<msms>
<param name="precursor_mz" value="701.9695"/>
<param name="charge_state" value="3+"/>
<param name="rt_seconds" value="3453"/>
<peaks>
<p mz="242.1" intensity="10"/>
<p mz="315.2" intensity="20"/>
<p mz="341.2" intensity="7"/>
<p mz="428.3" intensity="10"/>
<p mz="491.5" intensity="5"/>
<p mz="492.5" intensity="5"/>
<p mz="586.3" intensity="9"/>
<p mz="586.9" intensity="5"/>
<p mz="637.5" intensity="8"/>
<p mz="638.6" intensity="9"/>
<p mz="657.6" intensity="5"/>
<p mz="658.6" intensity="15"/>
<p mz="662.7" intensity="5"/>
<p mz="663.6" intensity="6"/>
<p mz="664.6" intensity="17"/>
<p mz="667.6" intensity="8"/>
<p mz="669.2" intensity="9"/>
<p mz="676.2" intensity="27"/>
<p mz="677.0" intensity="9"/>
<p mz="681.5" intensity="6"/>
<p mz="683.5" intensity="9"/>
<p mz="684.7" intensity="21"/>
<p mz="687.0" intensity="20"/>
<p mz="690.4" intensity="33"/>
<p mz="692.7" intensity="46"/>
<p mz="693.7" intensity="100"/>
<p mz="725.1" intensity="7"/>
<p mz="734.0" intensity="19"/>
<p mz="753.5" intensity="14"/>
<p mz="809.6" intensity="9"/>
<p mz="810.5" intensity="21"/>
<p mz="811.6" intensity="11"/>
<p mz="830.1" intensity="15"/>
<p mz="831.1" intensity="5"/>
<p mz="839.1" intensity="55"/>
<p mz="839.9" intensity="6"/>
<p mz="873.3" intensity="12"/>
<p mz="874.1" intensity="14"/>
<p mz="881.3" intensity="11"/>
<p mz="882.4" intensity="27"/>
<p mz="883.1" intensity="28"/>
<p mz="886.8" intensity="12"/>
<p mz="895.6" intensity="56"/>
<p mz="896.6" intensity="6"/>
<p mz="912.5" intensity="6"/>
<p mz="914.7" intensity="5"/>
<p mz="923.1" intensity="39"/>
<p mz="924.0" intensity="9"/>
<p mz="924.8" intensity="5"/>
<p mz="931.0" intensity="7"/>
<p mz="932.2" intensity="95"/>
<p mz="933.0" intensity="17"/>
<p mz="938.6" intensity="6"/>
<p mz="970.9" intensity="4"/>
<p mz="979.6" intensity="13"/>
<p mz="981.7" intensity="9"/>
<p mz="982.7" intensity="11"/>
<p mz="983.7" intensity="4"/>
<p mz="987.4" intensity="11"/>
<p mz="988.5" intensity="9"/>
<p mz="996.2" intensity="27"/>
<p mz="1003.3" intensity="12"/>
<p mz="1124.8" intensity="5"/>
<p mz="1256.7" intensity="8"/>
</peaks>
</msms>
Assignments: -
Peptide call: unknown

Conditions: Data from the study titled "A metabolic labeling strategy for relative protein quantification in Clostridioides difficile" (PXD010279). This one is from Clostridioides difficile 630. The sample: strain: 630Δerm; material: cells; extract: cytosolic protein fraction; medium: brain heart infusion (BHI) complex medium; time: late exponential phase; internal standard: 15N-labelled cells grown on 15N-CDCM. Peptides were produced with trypsin as the protease. Fragment spectra were generated by CID and measured on LTQ Orbitrap Velos. Fragment masses are of low resolution, good to about 0.5 m/z.